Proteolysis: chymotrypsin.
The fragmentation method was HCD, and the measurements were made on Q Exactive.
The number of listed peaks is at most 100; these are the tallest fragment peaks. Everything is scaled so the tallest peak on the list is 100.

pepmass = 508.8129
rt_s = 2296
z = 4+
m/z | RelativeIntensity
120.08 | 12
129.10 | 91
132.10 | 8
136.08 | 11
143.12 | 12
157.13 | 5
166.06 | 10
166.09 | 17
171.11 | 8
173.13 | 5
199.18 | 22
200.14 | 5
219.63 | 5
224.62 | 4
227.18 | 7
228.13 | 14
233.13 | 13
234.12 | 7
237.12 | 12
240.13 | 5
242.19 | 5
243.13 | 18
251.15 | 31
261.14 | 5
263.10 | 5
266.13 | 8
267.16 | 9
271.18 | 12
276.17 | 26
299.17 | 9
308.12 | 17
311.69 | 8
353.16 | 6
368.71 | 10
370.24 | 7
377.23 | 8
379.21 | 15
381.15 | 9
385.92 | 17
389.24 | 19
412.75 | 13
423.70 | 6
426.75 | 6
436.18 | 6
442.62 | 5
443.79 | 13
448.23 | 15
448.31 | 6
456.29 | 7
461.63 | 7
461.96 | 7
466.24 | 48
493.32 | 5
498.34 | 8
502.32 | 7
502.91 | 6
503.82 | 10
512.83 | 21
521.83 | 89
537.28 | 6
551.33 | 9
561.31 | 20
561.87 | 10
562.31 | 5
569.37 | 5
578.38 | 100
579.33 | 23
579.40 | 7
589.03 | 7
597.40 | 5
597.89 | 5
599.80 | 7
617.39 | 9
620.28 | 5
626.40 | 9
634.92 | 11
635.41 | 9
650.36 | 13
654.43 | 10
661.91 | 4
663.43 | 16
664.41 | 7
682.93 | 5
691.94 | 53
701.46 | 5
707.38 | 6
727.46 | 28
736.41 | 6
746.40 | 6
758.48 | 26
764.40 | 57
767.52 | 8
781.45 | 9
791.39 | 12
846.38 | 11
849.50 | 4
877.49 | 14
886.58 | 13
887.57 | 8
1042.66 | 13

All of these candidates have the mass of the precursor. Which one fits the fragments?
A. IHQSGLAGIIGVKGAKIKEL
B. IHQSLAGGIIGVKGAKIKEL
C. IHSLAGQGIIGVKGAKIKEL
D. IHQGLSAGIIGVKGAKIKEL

B fits best. The number of matched b and y ions is 22 for A, 26 for B, 22 for C and 21 for D.

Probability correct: 99%
Fragment annotation: y11++ (578.38) | y10++ (521.83) | b8 (764.40) | y14++ (691.94) | b4 (466.24) | b2 (251.15) | y15++ (727.46) | y7 (758.48) | b5 (579.33) | II-CO internal (199.18) | y10-H2O++ (512.83) | b5-H2O (561.31) | y3 (389.24) | y2-H2O (243.13) | y11+++ (385.92) | y13++ (663.43) | b3 (379.21) | b4-H2O (448.23) | GGI internal (228.13) | b9 (877.49) | y10 (1042.66) | b6 (650.36) | y8++ (443.79) | GI-CO internal (143.12) | y12++ (634.92) | y13-H2O++ (654.43) | a5 (551.33) | LAGG internal (299.17) | GI internal (171.11) | HQ internal (266.13) | y1 (132.10) | GAKI internal (370.24) | II internal (227.18) | y14+++ 13C (461.96) | y14+++ (461.63) | y4 (502.32) | HQS internal (353.16) | b7 (707.38) | b8-H2O (746.40) | a8 (736.41) | y13+++ (442.62) | y11-H2O++ (569.37) | y9++ (493.32) | AK internal (200.14) | y14-H2O++ (682.93) | y2 (261.14) | y6 (701.46) | KI internal (242.19) | b4-H2O++ (224.62)